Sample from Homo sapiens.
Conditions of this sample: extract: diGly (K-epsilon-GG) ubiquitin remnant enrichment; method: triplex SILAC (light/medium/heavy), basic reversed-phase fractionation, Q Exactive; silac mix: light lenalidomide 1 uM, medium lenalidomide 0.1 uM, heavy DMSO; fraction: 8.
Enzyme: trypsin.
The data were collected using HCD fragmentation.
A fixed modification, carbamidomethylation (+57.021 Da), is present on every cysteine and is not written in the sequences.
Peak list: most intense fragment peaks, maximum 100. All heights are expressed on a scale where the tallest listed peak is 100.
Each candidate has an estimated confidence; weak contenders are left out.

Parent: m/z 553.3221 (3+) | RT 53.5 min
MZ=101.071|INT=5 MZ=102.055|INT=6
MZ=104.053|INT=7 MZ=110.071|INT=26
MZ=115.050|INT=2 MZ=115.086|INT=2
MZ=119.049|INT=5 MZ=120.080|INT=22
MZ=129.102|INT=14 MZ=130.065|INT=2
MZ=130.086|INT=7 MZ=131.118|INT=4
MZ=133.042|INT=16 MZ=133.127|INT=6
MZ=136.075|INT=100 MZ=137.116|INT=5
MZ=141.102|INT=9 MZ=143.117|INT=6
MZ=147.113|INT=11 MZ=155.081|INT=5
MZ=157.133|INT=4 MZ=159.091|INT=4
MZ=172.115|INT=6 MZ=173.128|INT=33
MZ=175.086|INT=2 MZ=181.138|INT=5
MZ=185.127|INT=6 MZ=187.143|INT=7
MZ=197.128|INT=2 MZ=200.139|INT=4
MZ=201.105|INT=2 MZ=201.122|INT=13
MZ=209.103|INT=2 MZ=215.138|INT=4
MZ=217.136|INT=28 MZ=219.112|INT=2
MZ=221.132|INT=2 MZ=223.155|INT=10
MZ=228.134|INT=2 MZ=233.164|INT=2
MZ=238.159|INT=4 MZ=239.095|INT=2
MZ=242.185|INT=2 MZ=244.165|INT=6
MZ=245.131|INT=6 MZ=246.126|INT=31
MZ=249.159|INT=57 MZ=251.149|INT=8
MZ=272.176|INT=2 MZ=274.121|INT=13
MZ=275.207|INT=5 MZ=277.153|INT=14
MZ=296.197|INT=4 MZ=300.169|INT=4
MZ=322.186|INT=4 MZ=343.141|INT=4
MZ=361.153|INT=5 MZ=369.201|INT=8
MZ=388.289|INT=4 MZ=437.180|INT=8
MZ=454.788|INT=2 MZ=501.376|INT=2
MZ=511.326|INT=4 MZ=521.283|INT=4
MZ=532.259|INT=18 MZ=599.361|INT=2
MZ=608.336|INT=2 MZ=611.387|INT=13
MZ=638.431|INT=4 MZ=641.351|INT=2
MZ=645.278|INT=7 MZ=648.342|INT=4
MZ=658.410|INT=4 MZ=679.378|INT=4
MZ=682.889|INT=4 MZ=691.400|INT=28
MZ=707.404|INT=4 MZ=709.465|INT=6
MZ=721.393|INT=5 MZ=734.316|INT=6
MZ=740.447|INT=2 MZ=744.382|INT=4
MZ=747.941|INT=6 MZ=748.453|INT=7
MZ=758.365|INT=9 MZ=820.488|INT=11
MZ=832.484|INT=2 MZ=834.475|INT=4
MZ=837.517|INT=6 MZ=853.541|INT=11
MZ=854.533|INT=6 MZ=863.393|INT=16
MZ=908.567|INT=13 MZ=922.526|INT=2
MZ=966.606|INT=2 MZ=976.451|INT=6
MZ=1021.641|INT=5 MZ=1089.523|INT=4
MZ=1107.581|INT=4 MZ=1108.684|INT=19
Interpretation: YLCISLAQAHILKK
Posterior probability: 0.99
Modifications: only the fixed ones
Calculated mass: 1656.9385 Da
Error: +3.6 ppm
Matched intensity: 63%
Cleavages seen: 13 of 13
Protein match: eEF1A lysine and N-terminal methyltransferase (METTL13, Q8N6R0)
Species: Homo sapiens
Precursor neutral mass: 1656.944 Da
Stretches of unproven order: none
Fragment ions: imm(Q) = 101.071, imm(H) = 110.071, y1-H2O = 129.102, y1-NH3 = 130.086, imm(C(cam)) = 133.042, imm(Y) = 136.075, y1 = 147.113, int(LA-CO) = 157.133, int(IS-CO) = 173.128, int(LA) = 185.127, int(IS) = 201.122, int(AH) = 209.103, int(HI-CO) = 223.155, int(LK) = 242.185, int(LC-CO) = 246.126, a2 = 249.159, int(HI) = 251.149, int(LC) = 274.121, y2 = 275.207, b2 = 277.153, int(AHI) = 322.186, int(CIS-H2O) = 343.141, int(CIS) = 361.153, y3 = 388.289, b3 = 437.180, y8++ = 454.788, y4 = 501.376, y9++ = 511.326, b4-H2O = 532.259, y11++ = 611.387, y5 = 638.431, y12-NH3++ = 682.889, y12++ = 691.400, y6 = 709.465, y13++ = 747.941, y7-NH3 = 820.488, y7 = 837.517, y8 = 908.567, y9 = 1021.641, y10 = 1108.684